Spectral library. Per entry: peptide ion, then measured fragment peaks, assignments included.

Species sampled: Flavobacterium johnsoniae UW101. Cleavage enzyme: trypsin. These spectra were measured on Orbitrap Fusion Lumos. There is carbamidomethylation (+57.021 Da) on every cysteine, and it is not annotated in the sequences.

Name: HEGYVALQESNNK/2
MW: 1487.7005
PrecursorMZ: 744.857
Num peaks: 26
129.102 19 y1-H2O
136.076 17 imm. Y
144.925 14
160.707 18
161.324 14
175.120 19
218.149 15
229.731 17
239.114 41 a2
240.653 16
244.130 21 y2-NH3
249.098 29 b2-H2O
252.515 16
267.109 100 b2
300.965 16
331.476 18
375.199 21 y3
487.193 23 b4
586.260 21 b5
591.273 24 y5
657.299 43 b6
689.404 22
903.452 36 y8
1222.606 77 y11
1351.640 21 y12
1352.663 28
Match confidence: 99%

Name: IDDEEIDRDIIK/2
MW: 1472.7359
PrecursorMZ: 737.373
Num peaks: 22
129.102 25 y1-H2O
130.086 32 y1-NH3
136.075 38
145.432 17
147.112 68 y1
158.305 17
159.014 16
229.118 23 b2
230.721 19
260.197 32 y2
261.999 21
353.177 24
534.253 25
571.896 22
587.781 24
759.437 22 y6
961.527 26
1101.468 100 b9
1214.551 66 b10
1245.621 36 y10
1327.634 30 b11
1360.662 36 y11
Match confidence: 99%